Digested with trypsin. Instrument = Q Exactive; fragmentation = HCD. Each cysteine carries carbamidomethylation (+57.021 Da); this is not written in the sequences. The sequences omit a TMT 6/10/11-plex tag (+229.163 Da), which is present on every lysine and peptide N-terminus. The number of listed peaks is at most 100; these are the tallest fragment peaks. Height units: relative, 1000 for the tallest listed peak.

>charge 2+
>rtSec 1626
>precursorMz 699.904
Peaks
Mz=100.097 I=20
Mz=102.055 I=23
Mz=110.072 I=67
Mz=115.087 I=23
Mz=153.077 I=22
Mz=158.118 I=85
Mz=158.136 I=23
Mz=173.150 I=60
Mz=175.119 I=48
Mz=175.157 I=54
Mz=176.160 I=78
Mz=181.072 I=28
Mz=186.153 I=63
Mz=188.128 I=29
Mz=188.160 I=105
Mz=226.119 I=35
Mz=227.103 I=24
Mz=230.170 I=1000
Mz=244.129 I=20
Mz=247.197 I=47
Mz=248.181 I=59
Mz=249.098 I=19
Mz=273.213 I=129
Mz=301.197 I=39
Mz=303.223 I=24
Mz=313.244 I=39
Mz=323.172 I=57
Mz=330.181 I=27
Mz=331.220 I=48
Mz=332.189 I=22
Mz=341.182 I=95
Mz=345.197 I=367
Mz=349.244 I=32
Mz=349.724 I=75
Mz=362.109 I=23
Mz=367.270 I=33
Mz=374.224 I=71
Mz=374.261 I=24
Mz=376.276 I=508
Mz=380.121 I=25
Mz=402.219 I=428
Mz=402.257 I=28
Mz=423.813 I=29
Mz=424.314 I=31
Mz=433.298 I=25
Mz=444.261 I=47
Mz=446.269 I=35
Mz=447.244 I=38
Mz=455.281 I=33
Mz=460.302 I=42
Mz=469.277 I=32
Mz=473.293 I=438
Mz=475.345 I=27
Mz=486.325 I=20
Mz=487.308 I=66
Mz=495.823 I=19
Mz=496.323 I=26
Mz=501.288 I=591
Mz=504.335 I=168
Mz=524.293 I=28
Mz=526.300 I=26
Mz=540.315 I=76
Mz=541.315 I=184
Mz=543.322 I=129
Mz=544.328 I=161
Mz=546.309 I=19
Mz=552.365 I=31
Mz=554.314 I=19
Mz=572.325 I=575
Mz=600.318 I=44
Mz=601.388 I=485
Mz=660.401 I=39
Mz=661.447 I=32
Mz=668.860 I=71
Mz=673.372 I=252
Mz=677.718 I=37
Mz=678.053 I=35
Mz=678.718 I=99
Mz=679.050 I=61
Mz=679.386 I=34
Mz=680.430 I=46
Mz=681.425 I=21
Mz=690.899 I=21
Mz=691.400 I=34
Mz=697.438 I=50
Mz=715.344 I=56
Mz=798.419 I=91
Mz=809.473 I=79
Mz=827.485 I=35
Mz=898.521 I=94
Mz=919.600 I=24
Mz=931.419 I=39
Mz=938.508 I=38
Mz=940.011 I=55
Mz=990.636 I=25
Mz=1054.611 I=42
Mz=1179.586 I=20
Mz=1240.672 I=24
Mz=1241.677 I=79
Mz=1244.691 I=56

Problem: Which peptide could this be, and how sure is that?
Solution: DGVAEPPQK
Certainty: 99%

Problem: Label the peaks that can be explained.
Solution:
376.276 y1
504.335 y2
601.388 y3
349.724 y4^2
827.485 y5
898.521 y6
1054.611 y8
345.197 b1
402.219 b2
501.288 b3
572.325 b4
798.419 b6
486.325 y2-H2O
487.308 y2-NH3
680.430 y4-H2O
809.473 y5-H2O
554.314 b4-H2O
374.224 a2
473.293 a3
544.328 a4
690.899 precursor-H2O^2
226.119 PQ internal
227.103 EP internal
323.172 PPQ internal
102.055 imm E
230.170 whole tag
691.400 precursor-H2O^2 13C

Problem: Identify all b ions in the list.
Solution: b1, b2, b3, b4 and b6.